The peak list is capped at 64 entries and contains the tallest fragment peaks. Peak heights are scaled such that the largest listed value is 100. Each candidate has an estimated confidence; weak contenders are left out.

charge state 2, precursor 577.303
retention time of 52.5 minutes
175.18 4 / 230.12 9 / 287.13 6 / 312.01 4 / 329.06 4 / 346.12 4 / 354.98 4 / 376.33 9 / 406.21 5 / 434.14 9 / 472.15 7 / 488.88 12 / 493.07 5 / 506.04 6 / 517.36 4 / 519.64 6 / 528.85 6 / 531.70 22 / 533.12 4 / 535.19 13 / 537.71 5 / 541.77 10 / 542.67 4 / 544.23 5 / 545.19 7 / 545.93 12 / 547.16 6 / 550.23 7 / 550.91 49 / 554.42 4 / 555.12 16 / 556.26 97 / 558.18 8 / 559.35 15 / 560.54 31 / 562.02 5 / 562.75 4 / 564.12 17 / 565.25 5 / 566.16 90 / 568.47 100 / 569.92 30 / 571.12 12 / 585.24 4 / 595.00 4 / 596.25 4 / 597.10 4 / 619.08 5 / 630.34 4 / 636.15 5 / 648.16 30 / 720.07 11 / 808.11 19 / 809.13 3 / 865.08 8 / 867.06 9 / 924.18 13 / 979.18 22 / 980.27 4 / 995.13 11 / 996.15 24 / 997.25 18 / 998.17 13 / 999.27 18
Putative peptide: [+229.1629]-GFTIC[+57.0215]GNR (prob. 99%)
Modifications: a TMT 6/10/11-plex tag on the N-terminus and carbamidomethylation on C5
Molecular formula: C46[13C]4H81N14[15N]O14S
Organism: Mus musculus
Precursor neutral mass: 1152.591 Da
Fragment annotation: b1 287.13, y3-NH3 329.06, y3 346.12, a2 406.21, b2 or y7++ 434.14, y4-NH3 488.88, y4 506.04, b3 535.19, precursor-H2O++ 568.47, y5 619.08, b4 648.16, y6 720.07, b5 808.11, b5 M+1 809.13, b6 865.08, y7 867.06, b7 979.18, b7 M+1 980.27

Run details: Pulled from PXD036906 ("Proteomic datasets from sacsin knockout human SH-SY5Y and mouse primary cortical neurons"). The origin of the sample is Mus musculus. Proteins were cut into peptides with trypsin. For these spectra the fragmentation method was CID. MS2 resolution: low (0.5 m/z tolerance).